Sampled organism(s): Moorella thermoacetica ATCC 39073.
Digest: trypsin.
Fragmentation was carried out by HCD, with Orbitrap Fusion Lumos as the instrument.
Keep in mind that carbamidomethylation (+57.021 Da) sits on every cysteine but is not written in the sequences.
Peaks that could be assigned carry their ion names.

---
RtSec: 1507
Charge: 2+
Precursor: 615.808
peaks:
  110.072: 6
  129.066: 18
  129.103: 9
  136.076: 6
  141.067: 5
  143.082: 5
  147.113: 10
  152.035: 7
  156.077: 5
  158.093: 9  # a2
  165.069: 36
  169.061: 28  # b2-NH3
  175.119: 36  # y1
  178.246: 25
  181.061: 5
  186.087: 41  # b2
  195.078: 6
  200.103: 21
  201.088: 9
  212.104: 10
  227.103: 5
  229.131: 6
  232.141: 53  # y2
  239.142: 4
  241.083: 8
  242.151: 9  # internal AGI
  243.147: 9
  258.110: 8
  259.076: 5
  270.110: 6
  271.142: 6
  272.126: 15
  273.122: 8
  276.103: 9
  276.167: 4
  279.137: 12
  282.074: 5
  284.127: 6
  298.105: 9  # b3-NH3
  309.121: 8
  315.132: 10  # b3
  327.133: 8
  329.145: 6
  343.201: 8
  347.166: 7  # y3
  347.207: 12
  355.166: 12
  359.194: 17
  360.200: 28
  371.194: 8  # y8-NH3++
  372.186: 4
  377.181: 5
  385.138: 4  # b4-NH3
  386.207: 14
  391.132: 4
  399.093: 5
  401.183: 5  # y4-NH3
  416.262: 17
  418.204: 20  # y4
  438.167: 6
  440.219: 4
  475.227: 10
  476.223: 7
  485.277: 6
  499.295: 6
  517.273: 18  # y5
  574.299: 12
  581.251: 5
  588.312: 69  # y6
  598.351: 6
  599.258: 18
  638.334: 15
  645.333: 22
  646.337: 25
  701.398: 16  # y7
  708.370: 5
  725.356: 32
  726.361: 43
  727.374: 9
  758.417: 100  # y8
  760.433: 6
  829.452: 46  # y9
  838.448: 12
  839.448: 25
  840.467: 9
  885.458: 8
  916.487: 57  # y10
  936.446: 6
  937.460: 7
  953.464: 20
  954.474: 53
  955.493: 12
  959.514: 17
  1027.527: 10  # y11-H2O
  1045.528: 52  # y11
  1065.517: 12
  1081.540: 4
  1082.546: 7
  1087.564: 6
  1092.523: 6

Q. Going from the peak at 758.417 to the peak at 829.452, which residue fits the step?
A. The observed gap, 71.035, agrees with the residue mass of alanine (A), 71.037.

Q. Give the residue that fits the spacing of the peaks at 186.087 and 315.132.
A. They sit 129.045 apart, and that matches glutamate (E) (residue mass 129.043).

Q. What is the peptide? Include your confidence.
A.
1) GQESAGIAVAN[Deamidated]GR (confidence 99%)